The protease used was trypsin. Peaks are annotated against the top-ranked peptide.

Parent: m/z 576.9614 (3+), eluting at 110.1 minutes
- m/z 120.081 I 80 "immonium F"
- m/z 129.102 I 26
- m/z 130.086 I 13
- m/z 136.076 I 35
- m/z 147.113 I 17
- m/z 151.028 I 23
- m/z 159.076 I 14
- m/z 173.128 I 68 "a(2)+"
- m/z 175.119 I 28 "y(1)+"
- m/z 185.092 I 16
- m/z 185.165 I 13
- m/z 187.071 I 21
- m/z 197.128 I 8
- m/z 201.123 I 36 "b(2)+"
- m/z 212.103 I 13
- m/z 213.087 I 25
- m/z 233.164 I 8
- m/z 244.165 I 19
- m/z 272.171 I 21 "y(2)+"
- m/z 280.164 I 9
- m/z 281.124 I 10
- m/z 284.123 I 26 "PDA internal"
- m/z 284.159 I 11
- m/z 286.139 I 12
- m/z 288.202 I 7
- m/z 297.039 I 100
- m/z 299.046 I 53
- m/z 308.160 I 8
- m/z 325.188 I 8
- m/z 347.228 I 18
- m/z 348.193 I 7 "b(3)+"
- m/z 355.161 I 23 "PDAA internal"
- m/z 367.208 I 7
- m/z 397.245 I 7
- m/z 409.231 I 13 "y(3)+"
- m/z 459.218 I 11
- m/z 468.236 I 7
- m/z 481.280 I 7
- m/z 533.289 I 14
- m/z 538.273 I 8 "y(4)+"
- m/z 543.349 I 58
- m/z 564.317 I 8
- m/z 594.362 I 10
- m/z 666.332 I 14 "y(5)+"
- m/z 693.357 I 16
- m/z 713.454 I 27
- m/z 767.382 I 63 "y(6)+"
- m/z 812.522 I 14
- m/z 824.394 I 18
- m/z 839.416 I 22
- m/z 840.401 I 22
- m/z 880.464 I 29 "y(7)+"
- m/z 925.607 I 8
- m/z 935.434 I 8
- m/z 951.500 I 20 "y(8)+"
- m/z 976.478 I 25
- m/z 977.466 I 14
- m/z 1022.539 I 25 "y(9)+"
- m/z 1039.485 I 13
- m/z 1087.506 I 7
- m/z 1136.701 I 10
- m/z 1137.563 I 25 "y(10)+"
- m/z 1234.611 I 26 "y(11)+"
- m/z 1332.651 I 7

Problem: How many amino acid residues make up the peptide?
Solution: It contains 15 residues.

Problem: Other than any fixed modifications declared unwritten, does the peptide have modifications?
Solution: No, none to report.

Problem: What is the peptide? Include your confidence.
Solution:
- SLFFPDAAITQEHPR, 0.99
Another precursor seems to contribute: QTLVGIPVSLK [z=2] - y(1)+ 147.113, y(3)+ 347.228, y(5)+ 543.349, y(7)+ 713.454, y(8)+ 812.522, y(9)+ 925.607